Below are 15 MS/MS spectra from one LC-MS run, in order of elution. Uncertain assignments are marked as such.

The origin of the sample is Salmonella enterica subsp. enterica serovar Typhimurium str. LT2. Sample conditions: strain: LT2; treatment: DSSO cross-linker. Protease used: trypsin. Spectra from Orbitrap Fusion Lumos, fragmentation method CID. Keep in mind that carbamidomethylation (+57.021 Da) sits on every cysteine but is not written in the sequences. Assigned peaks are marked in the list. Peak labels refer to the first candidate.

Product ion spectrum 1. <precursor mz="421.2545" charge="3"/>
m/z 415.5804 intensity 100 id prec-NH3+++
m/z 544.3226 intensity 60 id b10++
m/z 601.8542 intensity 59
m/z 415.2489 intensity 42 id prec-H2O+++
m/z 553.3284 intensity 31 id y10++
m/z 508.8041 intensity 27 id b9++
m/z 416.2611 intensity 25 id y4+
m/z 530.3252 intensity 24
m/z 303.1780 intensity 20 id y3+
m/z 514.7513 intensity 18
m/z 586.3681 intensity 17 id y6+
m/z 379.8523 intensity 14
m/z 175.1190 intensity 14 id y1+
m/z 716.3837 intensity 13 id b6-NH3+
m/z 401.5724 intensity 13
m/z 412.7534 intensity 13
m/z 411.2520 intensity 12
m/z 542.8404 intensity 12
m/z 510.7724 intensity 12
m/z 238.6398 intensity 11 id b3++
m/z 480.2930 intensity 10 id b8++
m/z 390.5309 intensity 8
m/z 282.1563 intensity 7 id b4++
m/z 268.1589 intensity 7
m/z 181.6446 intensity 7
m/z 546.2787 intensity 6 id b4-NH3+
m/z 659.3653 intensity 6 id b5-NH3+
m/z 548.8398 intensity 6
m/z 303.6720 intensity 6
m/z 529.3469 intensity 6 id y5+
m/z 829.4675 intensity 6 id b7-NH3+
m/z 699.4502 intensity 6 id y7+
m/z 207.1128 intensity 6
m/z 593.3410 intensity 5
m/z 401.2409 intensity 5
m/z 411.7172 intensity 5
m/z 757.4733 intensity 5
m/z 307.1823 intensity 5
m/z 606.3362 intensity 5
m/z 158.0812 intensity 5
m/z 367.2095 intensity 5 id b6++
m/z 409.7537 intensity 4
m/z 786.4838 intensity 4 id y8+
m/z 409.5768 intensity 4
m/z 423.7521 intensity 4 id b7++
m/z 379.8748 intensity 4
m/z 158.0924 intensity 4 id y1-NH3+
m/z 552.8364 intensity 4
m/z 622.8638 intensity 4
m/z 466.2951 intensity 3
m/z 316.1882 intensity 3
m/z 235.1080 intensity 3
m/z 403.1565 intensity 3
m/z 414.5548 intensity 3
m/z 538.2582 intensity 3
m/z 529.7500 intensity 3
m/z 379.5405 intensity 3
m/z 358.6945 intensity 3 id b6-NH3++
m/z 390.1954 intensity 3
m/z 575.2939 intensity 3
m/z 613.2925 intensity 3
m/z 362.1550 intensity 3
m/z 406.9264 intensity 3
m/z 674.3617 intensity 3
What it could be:
1. RYRSIGILGAR - 99%
Explained intensity: 58%
Backbone bonds with an ion: 9 of 10
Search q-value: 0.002

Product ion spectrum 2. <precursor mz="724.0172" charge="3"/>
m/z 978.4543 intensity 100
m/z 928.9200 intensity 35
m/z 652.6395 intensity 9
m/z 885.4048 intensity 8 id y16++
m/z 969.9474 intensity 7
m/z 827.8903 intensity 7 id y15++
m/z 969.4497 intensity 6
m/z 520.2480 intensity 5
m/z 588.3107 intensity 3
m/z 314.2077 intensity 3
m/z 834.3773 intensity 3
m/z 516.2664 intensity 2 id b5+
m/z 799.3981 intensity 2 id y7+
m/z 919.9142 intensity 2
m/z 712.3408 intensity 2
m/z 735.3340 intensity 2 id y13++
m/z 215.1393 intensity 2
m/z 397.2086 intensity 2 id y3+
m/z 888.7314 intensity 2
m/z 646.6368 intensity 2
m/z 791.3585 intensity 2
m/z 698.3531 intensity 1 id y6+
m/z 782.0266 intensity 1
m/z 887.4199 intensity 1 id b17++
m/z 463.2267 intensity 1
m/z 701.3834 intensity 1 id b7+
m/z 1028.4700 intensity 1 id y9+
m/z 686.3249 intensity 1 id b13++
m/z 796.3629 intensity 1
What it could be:
1. SIVTDGKPQTDNDTGMISYK - 90%
Explained intensity: 13%
Backbone bonds with an ion: 7 of 19
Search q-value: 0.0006

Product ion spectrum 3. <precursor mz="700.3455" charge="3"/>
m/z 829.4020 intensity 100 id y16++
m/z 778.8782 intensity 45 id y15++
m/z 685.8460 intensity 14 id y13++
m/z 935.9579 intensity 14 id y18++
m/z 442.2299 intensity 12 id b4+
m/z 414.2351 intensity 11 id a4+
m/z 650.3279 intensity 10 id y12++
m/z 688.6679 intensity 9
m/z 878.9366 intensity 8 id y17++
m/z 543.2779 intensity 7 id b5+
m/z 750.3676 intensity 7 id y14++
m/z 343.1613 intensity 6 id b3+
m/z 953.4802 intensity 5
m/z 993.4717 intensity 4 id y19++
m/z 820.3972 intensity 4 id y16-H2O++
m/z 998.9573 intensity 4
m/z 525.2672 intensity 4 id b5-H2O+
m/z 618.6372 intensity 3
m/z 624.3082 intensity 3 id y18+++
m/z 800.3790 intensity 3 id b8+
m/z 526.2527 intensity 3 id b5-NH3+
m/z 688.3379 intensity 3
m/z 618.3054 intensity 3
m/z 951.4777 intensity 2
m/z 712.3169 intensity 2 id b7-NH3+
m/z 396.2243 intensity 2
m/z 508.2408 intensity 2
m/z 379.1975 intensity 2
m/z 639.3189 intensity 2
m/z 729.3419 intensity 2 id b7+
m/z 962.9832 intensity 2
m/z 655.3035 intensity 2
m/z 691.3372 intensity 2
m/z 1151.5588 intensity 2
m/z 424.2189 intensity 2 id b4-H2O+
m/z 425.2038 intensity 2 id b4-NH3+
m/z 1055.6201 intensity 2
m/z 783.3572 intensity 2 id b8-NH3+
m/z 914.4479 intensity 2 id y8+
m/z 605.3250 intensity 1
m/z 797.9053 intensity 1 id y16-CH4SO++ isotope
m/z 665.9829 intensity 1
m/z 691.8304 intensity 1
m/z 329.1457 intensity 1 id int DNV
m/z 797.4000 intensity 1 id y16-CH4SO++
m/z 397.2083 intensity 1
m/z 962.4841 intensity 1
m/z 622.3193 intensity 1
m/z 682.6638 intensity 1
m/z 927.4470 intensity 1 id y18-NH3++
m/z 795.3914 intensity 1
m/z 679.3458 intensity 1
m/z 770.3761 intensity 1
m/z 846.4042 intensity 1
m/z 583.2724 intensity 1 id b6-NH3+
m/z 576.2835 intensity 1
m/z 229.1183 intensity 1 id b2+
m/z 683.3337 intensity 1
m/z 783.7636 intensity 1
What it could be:
1. LDNVTGEAGTNIGGM(+15.99)LEHVR - 90%
Explained intensity: 82%
Backbone bonds with an ion: 9 of 19
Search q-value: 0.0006

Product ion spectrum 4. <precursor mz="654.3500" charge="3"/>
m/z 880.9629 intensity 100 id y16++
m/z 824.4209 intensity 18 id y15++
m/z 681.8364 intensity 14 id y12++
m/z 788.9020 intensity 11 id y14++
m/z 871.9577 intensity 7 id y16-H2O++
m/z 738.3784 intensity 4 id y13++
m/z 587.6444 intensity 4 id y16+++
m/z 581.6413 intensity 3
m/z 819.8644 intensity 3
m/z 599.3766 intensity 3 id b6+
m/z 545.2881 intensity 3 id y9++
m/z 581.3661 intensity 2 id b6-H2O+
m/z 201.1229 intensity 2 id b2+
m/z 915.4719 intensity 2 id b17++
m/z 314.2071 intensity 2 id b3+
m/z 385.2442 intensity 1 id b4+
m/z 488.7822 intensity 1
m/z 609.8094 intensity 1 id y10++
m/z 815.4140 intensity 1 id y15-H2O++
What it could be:
1. TVLATLGSEPKNDRPSYI - 90%
Explained intensity: 96%
Backbone bonds with an ion: 8 of 17
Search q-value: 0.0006

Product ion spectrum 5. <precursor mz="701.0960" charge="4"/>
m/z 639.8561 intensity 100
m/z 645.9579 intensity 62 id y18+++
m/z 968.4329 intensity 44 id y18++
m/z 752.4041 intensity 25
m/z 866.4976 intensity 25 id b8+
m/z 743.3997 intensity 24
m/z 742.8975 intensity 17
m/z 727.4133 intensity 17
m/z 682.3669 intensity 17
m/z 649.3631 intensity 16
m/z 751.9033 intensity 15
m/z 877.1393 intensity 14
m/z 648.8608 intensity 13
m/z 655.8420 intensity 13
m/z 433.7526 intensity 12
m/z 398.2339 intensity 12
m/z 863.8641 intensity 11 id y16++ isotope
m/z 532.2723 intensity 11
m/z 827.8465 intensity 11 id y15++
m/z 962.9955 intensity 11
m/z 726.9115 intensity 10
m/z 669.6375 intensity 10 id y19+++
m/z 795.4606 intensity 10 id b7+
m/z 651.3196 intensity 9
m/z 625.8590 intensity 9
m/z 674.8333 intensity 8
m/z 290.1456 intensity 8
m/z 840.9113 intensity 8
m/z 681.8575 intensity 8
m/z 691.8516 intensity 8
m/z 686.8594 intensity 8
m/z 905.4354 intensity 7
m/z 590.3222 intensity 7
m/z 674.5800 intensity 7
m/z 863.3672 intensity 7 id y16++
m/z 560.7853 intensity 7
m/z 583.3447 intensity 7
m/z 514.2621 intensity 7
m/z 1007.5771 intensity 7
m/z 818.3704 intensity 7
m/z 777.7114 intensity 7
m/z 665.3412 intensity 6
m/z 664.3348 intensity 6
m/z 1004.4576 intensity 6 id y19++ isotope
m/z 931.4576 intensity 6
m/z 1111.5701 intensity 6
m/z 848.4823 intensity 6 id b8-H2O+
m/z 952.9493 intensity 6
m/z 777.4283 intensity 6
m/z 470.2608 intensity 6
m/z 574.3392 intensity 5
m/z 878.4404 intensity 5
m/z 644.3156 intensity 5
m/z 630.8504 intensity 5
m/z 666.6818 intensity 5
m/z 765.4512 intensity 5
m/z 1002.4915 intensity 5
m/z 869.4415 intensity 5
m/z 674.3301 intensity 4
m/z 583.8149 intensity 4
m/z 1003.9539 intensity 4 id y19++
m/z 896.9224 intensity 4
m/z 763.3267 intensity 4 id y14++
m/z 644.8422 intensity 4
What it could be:
1. QELTPLLAPLAEESANETGM(+15.99)GNKEDK - 60%

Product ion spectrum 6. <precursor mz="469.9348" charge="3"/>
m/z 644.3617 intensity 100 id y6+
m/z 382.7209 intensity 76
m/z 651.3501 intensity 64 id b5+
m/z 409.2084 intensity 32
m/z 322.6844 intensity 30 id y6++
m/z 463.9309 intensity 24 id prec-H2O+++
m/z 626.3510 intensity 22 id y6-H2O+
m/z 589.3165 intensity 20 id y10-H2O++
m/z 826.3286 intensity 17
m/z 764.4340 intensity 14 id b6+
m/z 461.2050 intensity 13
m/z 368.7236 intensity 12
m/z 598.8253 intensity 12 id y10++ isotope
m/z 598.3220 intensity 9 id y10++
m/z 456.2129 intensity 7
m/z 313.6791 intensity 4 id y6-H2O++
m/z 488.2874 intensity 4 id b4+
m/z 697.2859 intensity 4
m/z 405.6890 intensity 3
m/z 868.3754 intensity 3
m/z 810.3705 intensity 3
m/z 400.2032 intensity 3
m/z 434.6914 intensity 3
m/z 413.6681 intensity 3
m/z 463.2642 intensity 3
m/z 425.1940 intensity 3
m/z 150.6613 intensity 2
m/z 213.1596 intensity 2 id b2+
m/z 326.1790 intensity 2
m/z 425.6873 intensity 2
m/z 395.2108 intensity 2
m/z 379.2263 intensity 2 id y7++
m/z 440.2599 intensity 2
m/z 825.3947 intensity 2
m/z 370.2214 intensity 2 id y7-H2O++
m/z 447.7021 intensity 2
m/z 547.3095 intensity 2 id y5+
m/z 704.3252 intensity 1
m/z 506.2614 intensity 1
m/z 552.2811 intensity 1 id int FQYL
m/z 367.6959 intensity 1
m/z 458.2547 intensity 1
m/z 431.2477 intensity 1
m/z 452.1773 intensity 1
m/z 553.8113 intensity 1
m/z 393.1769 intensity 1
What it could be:
1. LVFQYLPTAVEK - 90%
Explained intensity: 60%
Backbone bonds with an ion: 5 of 11
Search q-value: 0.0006

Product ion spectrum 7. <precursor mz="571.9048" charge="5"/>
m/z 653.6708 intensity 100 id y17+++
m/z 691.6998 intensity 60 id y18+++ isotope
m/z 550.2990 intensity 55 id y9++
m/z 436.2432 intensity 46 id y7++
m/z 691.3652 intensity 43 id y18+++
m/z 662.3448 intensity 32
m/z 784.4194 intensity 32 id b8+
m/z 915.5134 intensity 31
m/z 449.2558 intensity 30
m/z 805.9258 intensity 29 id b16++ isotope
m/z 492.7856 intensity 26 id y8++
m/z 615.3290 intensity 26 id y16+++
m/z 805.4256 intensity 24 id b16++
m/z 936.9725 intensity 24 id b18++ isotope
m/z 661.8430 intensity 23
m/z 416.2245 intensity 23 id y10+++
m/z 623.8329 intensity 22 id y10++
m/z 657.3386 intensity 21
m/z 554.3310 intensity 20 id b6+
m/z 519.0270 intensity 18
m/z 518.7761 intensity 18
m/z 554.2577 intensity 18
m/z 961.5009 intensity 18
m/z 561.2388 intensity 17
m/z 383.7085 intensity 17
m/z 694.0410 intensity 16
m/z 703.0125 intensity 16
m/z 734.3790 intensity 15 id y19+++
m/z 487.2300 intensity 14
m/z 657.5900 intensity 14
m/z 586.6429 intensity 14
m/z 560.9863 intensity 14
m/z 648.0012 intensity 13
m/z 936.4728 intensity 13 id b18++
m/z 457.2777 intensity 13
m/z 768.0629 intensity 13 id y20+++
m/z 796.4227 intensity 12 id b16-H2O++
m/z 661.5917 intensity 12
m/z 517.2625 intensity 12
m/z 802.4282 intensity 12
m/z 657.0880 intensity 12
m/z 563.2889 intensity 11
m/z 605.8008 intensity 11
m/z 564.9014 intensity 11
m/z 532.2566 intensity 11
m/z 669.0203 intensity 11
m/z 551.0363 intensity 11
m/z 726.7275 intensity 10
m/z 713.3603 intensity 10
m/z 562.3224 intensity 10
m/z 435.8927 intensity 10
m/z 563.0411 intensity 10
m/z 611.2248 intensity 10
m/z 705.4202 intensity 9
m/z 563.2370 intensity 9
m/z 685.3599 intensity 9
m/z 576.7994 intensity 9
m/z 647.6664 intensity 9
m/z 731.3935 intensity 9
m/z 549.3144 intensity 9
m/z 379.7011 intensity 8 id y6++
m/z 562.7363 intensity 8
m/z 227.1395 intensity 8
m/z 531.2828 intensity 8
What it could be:
1. IVNGAVTELDGKPVSEFDLIDHFIAR - 90%
Explained intensity: 49%
Backbone bonds with an ion: 10 of 25
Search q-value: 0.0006

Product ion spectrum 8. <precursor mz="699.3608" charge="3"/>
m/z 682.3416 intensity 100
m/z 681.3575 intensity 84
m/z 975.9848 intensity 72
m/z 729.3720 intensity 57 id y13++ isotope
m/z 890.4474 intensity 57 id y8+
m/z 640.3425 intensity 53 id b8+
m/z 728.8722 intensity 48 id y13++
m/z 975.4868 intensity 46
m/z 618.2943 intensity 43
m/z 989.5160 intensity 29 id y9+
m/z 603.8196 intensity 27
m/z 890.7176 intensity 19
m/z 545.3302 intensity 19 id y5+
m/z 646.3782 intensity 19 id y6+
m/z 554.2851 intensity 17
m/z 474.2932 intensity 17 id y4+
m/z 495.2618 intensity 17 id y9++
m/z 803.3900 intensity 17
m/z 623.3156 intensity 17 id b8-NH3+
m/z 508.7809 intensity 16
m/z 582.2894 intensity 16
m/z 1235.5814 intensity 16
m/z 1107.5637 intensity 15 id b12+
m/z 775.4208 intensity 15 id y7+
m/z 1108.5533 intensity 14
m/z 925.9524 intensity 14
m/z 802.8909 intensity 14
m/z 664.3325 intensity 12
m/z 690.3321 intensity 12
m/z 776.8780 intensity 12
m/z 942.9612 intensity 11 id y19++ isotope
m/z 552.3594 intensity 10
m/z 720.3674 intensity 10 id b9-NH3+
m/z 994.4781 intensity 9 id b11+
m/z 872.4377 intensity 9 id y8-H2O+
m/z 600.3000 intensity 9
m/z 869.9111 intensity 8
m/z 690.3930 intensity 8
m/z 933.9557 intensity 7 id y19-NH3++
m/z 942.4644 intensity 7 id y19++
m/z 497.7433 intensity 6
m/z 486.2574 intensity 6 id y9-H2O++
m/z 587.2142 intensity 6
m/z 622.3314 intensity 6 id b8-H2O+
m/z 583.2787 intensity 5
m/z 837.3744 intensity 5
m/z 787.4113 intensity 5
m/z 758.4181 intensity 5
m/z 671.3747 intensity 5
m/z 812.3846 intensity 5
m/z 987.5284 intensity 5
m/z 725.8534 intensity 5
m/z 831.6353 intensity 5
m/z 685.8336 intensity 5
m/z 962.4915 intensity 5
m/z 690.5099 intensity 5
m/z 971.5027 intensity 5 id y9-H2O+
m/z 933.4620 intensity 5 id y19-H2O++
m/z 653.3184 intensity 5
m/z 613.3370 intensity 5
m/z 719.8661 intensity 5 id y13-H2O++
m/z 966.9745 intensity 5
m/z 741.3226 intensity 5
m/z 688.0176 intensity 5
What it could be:
1. VIGAGAGNPPCIVDETADLVK - 90%
Explained intensity: 39%
Backbone bonds with an ion: 9 of 20
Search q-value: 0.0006

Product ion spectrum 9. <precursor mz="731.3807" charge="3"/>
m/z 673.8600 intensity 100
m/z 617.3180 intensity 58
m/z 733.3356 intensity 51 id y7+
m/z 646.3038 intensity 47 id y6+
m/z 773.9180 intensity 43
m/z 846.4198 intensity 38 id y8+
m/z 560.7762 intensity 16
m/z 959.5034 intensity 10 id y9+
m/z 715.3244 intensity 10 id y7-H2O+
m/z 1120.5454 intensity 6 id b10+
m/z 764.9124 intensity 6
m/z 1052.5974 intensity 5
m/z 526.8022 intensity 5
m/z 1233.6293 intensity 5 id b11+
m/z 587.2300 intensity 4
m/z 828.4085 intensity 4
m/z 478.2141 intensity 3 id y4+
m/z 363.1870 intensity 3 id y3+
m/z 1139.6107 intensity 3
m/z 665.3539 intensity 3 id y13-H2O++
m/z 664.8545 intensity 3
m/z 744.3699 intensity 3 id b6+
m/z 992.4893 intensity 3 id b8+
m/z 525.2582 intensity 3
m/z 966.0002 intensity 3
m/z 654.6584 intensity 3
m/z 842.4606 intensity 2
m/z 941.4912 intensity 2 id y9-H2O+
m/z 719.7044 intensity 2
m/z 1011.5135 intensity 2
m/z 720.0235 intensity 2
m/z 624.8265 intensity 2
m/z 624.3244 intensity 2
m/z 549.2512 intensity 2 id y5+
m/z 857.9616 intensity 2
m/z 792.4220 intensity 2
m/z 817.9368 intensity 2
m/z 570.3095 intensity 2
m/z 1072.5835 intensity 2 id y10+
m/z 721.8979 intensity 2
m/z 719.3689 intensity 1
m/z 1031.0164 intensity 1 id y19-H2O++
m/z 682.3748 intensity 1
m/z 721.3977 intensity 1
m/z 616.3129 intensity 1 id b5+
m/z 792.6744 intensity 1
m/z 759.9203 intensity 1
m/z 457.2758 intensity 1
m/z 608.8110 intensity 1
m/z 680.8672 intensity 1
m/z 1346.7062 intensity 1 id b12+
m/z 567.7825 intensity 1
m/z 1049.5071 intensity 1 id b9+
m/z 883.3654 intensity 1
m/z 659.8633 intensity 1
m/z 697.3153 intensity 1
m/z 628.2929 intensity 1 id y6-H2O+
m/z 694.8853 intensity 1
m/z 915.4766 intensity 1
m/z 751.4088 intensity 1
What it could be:
1. LVQQM(+15.99)QTFGALLLSPADTDK - 99%
Explained intensity: 40%
Backbone bonds with an ion: 12 of 19
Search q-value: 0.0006

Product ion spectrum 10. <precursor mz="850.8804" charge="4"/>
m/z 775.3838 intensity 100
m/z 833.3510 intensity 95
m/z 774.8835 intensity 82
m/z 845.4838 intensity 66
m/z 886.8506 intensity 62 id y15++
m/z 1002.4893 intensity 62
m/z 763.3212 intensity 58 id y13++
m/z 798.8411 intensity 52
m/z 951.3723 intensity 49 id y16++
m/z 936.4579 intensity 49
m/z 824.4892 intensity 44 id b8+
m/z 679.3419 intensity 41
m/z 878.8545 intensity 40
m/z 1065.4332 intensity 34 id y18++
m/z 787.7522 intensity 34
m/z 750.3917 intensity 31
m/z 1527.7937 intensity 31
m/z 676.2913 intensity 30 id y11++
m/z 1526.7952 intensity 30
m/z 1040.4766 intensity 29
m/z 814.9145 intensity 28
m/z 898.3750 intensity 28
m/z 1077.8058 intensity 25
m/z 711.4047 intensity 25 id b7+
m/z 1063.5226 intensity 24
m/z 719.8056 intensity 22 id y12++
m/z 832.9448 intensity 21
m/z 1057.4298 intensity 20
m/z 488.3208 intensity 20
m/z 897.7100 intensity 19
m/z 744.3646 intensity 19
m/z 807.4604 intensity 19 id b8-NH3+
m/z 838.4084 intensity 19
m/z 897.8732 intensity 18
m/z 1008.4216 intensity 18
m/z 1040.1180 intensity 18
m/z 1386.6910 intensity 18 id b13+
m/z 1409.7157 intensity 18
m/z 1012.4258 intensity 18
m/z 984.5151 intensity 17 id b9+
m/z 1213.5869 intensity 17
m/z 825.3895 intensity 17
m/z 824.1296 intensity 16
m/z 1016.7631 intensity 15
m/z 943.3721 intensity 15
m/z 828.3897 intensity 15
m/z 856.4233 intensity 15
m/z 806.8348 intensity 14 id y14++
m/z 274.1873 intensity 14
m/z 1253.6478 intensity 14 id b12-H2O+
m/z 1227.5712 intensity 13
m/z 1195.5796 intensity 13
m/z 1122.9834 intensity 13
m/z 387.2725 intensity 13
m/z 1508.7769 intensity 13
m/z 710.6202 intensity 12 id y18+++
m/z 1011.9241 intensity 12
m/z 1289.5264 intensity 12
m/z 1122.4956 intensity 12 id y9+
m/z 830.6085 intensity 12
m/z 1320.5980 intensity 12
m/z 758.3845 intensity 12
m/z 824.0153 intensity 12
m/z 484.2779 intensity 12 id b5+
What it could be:
1. AVLAENLICSSLDLECSSSNDQTFTHSDMR - 90%
Explained intensity: 25%
Backbone bonds with an ion: 13 of 29
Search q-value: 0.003

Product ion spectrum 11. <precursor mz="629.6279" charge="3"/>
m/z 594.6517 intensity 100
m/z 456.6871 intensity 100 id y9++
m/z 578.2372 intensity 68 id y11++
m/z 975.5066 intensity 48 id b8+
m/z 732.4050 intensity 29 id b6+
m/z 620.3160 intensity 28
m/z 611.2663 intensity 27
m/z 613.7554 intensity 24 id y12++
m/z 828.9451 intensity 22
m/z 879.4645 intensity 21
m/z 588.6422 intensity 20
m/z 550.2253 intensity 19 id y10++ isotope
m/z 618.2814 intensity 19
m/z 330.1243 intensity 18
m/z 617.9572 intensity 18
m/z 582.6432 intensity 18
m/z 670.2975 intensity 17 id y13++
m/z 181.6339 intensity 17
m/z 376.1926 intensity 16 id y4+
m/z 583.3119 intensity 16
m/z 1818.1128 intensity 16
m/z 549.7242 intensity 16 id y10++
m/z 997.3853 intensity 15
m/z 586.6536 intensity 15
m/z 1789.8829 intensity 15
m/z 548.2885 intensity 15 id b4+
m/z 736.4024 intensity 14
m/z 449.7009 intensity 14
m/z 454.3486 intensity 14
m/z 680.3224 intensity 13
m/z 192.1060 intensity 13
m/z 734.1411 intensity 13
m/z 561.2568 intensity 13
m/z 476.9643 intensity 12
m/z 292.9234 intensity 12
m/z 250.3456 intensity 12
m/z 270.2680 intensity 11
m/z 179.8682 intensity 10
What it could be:
1. LFTWLAGWGNM(+15.99)AM(+15.99)SGGR - 90%
Explained intensity: 40%
Backbone bonds with an ion: 6 of 16
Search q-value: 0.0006

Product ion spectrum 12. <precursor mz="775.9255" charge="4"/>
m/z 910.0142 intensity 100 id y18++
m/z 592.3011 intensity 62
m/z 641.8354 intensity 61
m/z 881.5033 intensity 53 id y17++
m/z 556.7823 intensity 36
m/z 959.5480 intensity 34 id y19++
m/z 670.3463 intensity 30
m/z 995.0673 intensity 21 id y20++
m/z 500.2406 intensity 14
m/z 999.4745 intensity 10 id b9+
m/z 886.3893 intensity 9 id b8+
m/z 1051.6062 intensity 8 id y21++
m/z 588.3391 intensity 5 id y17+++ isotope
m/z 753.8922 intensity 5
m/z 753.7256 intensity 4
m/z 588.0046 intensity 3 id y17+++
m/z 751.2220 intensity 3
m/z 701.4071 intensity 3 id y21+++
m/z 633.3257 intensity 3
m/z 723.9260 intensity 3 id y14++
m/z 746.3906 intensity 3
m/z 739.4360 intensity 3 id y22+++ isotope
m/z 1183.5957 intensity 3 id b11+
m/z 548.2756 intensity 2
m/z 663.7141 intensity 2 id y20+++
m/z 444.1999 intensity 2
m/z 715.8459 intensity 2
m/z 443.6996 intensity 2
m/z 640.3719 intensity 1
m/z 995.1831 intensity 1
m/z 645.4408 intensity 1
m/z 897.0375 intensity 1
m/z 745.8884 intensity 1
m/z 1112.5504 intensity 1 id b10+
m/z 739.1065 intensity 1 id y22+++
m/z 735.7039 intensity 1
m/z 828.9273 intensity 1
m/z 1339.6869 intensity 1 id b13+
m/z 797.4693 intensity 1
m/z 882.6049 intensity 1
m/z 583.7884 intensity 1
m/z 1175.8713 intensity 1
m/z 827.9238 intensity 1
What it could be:
1. QGTQQDEVIIAVGPAFGLAQTVNIVGLPHK - 90%
Explained intensity: 52%
Backbone bonds with an ion: 7 of 29
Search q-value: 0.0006

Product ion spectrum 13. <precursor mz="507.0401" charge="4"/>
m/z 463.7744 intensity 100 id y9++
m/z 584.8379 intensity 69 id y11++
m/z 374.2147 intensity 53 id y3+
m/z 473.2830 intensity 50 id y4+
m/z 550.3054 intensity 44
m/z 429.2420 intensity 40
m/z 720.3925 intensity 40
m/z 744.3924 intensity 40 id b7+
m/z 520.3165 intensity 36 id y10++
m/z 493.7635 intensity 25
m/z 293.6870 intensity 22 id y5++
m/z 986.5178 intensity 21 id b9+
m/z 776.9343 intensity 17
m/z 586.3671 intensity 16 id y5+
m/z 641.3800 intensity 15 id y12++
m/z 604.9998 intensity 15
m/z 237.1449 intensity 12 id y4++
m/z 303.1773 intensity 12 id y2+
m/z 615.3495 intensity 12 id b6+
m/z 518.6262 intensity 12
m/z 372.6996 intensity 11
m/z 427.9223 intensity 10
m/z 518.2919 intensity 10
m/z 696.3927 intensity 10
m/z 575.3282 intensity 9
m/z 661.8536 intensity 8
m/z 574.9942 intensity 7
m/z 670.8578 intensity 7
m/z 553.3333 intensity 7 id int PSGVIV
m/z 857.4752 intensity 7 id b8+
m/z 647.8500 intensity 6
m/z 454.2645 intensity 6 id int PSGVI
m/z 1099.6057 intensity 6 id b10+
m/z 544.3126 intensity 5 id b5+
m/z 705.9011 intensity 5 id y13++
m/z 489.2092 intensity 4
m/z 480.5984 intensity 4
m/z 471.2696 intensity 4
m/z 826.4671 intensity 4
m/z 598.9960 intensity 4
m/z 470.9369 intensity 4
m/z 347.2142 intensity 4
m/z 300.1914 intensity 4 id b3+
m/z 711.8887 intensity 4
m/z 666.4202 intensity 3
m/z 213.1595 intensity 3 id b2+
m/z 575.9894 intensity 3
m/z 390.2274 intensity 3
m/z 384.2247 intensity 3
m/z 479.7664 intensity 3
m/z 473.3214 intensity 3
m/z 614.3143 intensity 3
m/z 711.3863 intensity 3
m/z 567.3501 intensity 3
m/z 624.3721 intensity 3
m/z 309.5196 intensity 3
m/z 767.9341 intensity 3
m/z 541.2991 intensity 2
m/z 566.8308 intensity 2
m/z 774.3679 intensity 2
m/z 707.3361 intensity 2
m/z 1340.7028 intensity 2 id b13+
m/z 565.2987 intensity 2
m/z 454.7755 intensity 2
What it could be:
1. LVSPFAELELPSGVIVAQR - 99%
Explained intensity: 59%
Backbone bonds with an ion: 13 of 18
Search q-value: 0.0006

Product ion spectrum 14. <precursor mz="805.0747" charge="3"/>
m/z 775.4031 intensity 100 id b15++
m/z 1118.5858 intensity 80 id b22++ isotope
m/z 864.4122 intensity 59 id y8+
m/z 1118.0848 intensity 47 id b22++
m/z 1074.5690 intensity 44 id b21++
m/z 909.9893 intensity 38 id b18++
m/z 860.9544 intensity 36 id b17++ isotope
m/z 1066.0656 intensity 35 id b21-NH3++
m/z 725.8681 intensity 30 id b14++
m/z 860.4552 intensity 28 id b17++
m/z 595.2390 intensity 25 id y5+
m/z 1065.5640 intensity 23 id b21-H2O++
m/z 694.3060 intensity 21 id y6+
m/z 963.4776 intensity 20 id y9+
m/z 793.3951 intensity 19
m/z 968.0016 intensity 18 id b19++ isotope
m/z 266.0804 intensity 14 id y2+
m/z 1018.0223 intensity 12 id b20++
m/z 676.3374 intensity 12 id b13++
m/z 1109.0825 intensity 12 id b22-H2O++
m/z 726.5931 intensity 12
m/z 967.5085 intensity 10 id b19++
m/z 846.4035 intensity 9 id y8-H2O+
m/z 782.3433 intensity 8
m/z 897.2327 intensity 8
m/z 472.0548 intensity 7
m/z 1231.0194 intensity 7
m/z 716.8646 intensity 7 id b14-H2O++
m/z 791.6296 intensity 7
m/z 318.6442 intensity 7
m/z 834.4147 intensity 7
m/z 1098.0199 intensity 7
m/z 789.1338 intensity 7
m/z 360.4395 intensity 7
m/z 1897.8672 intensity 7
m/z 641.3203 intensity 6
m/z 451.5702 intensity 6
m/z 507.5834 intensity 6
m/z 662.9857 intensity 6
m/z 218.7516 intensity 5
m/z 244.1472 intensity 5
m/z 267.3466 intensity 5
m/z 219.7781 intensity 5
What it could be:
1. HVFSGPNEAIDLAVVGIVDTLSC - 90%
Explained intensity: 81%
Backbone bonds with an ion: 9 of 22
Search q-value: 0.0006

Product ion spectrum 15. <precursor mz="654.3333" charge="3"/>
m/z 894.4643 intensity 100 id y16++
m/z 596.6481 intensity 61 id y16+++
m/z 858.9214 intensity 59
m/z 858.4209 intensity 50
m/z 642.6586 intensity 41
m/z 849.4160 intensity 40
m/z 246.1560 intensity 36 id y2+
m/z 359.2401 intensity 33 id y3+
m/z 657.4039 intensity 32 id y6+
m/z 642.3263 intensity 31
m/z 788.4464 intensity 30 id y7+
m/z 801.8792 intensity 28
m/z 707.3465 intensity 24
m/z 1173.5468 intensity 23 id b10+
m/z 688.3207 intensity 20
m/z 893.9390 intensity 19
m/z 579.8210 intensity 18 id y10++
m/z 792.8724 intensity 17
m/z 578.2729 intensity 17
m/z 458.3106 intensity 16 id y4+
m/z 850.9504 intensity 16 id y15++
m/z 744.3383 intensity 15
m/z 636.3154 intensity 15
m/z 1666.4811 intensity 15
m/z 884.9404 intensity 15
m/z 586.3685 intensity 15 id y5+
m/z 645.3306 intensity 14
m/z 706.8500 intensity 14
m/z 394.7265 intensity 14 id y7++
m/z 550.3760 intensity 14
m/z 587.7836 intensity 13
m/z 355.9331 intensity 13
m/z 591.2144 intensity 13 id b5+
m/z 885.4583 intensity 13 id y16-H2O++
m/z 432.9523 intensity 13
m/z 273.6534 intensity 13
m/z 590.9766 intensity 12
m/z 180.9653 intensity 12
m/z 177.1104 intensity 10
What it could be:
1. (+42.01)-MSSNELVEQIMAQVIAR - 99%
Explained intensity: 44%
Backbone bonds with an ion: 10 of 16
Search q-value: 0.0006